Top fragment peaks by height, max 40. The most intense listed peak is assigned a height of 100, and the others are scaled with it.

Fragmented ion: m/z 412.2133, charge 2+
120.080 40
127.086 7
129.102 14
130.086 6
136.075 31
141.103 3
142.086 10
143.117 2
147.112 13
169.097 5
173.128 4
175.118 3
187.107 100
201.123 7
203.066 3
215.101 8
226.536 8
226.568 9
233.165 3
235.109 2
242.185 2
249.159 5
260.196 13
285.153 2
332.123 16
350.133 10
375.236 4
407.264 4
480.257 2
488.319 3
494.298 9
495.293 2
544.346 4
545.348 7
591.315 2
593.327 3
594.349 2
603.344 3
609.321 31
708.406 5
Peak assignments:
| m/z | ion |
|---|---|
| 147.112 | y1 |
| 260.196 | y2 |
| 407.264 | y3 |
| 494.298 | y4 |
| 609.321 | y5 |
| 215.101 | b2 |
| 129.102 | y1-H2O |
| 130.086 | y1-NH3 |
| 242.185 | y2-H2O |
| 591.315 | y5-H2O |
| 187.107 | a2 |
| 203.066 | int DS |
| 235.109 | int SF |
| 332.123 | int DSF-H2O |
| 350.133 | int DSF |
| 120.080 | immonium F |
Peptide: DVDSFLK [very high, 99%]
PTMs: none; Precursor mass error: -0.3 ppm; Cleavages seen: 5 of 6; Protein: Reverse gyrase (rgy, A0ABX5QV74); Species: Fervidobacterium changbaicum; Order not fixed by the main ion series: D1-V2

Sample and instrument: Biological source: Fervidobacterium changbaicum. Experimental condition: strain: CBS-1; genome: CP026721. The proteins underwent trypsin digestion. The measurements were made on Orbitrap Exploris 480.